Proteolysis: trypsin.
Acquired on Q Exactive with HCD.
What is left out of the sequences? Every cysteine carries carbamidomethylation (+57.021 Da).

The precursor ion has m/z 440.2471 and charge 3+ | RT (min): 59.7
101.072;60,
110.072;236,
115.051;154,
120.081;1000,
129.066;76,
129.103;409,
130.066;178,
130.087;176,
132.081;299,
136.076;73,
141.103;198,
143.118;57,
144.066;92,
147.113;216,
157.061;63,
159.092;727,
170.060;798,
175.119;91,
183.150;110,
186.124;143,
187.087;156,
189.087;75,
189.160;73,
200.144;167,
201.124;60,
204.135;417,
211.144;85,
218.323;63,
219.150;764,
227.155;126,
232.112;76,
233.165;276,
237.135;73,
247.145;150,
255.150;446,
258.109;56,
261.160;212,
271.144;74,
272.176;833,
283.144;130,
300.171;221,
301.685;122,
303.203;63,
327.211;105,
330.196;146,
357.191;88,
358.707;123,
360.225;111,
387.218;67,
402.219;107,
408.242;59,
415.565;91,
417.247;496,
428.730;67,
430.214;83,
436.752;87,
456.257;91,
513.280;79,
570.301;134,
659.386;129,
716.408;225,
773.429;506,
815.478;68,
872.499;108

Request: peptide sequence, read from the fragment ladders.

Precursor m/z 440.2471 at 3+ works out to 1317.719 Da neutral mass.

Here is the y series, read from the C-terminus and starting from water plus a proton (19.018):
y1 147.113: +128.095 = K
y2 204.135: +57.022 = G
y3 303.203: +99.068 = V
y4 360.225: +57.022 = G
y5 417.247: +57.022 = G
y(n) 659.386: +242.139 = maybe E + L/I, or K + N; order not shown
y(n) 716.408: +57.022 = G
y(n) 773.429: +57.021 = G
y(n) 872.499: +99.070 = V
From the final y ion to the full peptide (MH+): 446.23 = a stretch of undetermined residues

Reading, N- to C-terminus: [446.23 Da]VGG[242.139 Da]GGVGK (unresolved stretches are given as masses).

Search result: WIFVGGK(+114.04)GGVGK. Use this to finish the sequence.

WIF accounts for the 446.23 gap (calc. 446.232).
K(+114.04) accounts for the 242.139 gap (calc. 242.138).
The whole peptide comes to 1317.719 Da, against 1317.719 measured.

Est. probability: 99%
Peak assignments: internal GG (115.05); imm(F) (120.08); y1-18 (129.10); y1-17 (130.09); y1 (147.11); imm(W) (159.09); y2-18 (186.12); y2 (204.14); internal FV-28 (219.15); internal IF-28 (233.17); internal FV (247.15); internal IF (261.16); a2 (272.18); b2 (300.17); y3 (303.20); y6(2+) (330.20); internal GGK(+114.04) (357.19); y7(2+) (358.71); y4 (360.23); y8(2+) (387.22); y5 (417.25); y9(2+) (436.75); internal VGGK(+114.04) (456.26); y6 (659.39); y7 (716.41); y8 (773.43); y9 (872.50)